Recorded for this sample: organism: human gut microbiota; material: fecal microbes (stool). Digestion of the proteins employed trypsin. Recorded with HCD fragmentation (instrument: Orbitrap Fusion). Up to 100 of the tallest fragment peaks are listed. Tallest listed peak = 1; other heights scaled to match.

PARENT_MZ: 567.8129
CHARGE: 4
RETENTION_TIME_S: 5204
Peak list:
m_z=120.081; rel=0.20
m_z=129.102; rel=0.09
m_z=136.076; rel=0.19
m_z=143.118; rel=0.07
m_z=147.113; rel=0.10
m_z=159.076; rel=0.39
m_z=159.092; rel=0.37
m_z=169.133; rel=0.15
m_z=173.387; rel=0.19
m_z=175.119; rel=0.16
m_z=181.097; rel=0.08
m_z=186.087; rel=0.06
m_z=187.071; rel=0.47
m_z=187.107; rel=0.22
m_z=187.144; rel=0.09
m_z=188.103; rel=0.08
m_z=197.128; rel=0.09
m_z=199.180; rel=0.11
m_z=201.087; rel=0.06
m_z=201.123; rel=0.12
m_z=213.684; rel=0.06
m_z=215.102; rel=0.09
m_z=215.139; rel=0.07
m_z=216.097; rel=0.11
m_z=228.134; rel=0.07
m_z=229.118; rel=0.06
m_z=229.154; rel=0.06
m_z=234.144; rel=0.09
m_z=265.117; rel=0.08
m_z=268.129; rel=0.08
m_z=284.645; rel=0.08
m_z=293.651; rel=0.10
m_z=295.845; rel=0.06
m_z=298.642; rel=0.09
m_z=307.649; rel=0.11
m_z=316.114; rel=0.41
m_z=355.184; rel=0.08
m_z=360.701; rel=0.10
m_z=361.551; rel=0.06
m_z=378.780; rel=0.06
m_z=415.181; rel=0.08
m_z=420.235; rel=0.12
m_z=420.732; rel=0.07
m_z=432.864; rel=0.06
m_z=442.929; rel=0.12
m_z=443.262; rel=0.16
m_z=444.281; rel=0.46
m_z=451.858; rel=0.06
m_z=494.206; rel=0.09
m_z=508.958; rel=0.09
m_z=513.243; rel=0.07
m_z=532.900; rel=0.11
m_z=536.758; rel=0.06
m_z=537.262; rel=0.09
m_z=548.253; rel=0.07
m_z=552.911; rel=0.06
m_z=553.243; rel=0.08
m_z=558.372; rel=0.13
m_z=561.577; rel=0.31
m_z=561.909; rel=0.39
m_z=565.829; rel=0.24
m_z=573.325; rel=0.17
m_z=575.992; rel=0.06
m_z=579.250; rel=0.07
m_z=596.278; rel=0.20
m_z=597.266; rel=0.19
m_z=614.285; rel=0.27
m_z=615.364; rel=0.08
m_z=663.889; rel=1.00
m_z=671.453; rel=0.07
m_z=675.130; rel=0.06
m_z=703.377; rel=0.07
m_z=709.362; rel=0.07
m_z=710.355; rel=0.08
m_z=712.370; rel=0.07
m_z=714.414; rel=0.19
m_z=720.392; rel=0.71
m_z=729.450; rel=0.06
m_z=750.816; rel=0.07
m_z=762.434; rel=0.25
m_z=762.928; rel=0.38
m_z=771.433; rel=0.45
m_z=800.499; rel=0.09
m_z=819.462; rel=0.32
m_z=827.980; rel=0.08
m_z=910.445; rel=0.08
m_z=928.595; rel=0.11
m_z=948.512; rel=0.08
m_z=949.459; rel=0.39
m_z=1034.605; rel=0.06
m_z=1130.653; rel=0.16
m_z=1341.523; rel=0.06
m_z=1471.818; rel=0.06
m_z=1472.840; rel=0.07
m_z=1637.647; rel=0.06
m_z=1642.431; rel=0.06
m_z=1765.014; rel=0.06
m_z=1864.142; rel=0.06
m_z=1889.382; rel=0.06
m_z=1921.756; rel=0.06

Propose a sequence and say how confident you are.
  QGVNNTINTPVSDKELAALKR: 99%

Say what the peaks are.
175.119 (y1), 186.087 (b2), 268.129 (b3-NH3), 442.929 (y12 3+), 443.262 (y12 3+ isotope), 513.243 (b5), 558.372 (y5), 565.829 (y10 2+), 596.278 (b6-H2O), 597.266 (b6-NH3), 614.285 (b6), 615.364 (y11 2+), 663.889 (y12 2+), 671.453 (y6), 709.362 (b7-H2O), 714.414 (y13 2+), 762.434 (y14-H2O 2+), 762.928 (y14-NH3 2+), 771.433 (y14 2+), 800.499 (y7), 819.462 (y15-NH3 2+), 827.980 (y15 2+), 928.595 (y8), 1130.653 (y10)